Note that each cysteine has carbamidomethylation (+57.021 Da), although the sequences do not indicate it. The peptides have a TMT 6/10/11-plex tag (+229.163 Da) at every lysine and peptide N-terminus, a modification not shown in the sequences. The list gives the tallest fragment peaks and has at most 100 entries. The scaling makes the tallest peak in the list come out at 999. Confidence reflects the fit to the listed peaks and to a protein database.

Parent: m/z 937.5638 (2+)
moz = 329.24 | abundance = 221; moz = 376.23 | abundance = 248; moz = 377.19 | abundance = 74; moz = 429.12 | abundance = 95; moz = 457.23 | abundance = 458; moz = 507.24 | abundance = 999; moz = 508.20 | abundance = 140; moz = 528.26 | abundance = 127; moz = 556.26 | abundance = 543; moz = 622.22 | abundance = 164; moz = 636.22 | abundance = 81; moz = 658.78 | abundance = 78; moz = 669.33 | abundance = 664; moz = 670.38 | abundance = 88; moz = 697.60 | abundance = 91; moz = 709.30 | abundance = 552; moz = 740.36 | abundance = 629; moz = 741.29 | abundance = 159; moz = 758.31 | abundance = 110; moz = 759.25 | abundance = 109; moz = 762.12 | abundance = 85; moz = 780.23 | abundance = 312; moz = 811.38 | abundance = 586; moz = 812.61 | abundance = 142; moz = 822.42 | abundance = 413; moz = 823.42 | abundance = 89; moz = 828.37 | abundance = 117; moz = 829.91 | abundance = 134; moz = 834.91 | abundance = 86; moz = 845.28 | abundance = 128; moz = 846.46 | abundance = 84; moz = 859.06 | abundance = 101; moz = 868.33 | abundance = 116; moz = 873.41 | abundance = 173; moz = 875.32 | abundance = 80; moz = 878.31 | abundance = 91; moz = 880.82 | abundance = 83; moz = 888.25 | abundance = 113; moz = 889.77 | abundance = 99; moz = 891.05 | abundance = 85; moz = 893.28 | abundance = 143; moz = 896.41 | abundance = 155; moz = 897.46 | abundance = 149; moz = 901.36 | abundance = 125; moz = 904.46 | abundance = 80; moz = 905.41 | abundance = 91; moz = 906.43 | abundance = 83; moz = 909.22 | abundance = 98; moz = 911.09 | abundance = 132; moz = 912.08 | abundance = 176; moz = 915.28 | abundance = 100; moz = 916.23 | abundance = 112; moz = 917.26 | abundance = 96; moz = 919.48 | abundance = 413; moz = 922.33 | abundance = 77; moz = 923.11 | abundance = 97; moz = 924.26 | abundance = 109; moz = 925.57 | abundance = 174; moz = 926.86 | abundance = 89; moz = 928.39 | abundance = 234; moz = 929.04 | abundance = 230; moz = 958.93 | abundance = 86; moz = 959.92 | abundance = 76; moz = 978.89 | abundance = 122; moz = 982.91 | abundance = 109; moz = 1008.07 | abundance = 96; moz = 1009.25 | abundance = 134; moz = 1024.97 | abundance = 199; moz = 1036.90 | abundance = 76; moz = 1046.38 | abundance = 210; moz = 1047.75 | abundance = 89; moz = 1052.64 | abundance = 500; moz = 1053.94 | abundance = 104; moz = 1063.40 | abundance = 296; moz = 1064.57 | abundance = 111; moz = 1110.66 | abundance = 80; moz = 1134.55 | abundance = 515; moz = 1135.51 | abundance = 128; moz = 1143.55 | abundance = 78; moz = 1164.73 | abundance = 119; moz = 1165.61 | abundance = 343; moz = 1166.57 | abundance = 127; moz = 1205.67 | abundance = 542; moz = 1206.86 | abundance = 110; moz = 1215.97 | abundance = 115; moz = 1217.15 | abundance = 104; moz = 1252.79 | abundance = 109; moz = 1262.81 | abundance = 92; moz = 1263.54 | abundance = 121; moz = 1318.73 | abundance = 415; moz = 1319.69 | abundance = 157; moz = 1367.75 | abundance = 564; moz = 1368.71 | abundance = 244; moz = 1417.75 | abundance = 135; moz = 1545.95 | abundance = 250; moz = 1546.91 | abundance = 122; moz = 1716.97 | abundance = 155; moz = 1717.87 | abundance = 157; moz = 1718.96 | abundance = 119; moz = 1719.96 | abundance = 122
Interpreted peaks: y(1) = 376.23; y(2) = 507.24; y(3) = 622.22; y(4) = 709.30; y(5) = 822.42; y(7) = 1063.40; y(8) = 1134.55; y(9) = 1205.67; y(10) = 1318.73; y(11) = 1417.75; y(12) = 1545.95; b(1) = 329.24; b(2) = 457.23; b(3) = 556.26; b(4) = 669.33; b(5) = 740.36; b(6) = 811.38; b(8) = 1052.64; b(9) = 1165.61; b(10) = 1252.79; b(11) = 1367.75; b(7)-NH3 = 922.33; a(3) = 528.26; p-H2O²⁺ = 928.39; y(1) 13C = 377.19; y(2) 13C = 508.20; b(4) 13C = 670.38; b(5) 13C = 741.29; y(5) 13C = 823.42; y(7) 13C = 1064.57; y(8) 13C = 1135.51; b(9) 13C = 1166.57; y(9) 13C = 1206.86; y(10) 13C = 1319.69; b(11) 13C = 1368.71; y(12) 13C = 1546.91
Assignment: VQVLAAQLLSDMK
Probability: 99%
Calculated mass: 1873.1113 Da
Error: +1.0 ppm
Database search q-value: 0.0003
Protein match: MTOR-associated protein MEAK7 (MEAK7, Q6P9B6)
Position in protein: 162-174
Species: Homo sapiens
Neutral mass: 1873.113 Da
Stretches of unproven order: Q7-L8

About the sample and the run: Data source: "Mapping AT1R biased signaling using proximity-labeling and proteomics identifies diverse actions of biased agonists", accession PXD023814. organism=Homo sapiens. Conditions of this sample: material: cells (streptavidin-enriched proximity-labeled proteins); genotype: doxycycline-inducible AT1R-APEX overexpression; extract: biotin-streptavidin enrichment; method: TMT multiplexed labeling, Orbitrap. Enzymatic digestion was performed using trypsin. MS/MS fragmentation: CID. The fragment scans are low resolution (about ±0.5 m/z).